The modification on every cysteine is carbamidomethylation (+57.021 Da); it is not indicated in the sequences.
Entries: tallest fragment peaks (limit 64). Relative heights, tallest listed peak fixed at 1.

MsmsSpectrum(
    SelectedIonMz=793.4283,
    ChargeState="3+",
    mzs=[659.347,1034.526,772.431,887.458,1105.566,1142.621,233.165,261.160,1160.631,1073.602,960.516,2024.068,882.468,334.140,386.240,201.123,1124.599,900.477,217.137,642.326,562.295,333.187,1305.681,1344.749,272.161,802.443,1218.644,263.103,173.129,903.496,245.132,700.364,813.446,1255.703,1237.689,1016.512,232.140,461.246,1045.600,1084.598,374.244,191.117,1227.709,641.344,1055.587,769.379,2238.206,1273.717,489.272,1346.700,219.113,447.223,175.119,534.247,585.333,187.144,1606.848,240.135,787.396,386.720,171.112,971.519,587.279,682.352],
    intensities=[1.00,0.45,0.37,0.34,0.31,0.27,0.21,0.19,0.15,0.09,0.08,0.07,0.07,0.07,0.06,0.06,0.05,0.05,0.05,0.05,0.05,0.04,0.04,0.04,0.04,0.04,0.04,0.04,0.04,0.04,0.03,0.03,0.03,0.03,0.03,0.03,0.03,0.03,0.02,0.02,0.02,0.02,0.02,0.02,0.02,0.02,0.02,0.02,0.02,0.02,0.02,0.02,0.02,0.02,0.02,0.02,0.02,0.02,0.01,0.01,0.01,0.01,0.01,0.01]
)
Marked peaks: int. GL at 171.112 | int. LS-CO at 173.129 | y1 at 175.119 | int. AF-CO at 191.117 | int. LS at 201.123 | int. AF at 219.113 | y2 at 232.140 | a2 at 233.165 | b2 at 261.160 | int. FD at 263.103 | int. TGL at 272.161 | y3 at 333.187 | int. AFD at 334.140 | b3 at 374.244 | y7++ at 386.720 | int. LAFD at 447.223 | y4 at 461.246 | b4 at 489.272 | y5 at 562.295 | y6-NH3 at 642.326 | y6 at 659.347 | y7 at 772.431 | b7 at 802.443 | y8 at 887.458 | b17-NH3++ at 900.477 | b8 at 903.496 | b9 at 960.516 | y9-H2O at 1016.512 | y9 at 1034.526 | a10 at 1045.600 | b10-H2O at 1055.587 | b10 at 1073.602 | y10 at 1105.566 | b11-H2O at 1142.621 | b11 at 1160.631 | y11 at 1218.644 | b12-H2O at 1255.703 | b12 at 1273.717 | y12 at 1305.681 | b13 at 1344.749 | b15 at 1606.848
Suggested sequence: FLLDKGQTGLSLAFDLPTQTGR
Confidence: 99%
Modified residues: none; Precursor error: -0.5 ppm; Explained intensity: 87%; Species: Nitrososphaera viennensis; Precursor neutral mass: 2377.263 Da; Residues the ladder does not order: F1-L2, K5-Q7

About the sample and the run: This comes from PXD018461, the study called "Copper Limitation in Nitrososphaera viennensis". Origin (species): Nitrososphaera viennensis EN76. Recorded for this sample: strain: EN76; material: cells; treatment: copper limitation (TETA chelator); time: 13 days; extract: TRIzol protein extract. The enzyme used for digestion was trypsin. Acquisition instrument: Q Exactive Plus. Fragments with a clear isotope pattern were recalculated as singly charged ions.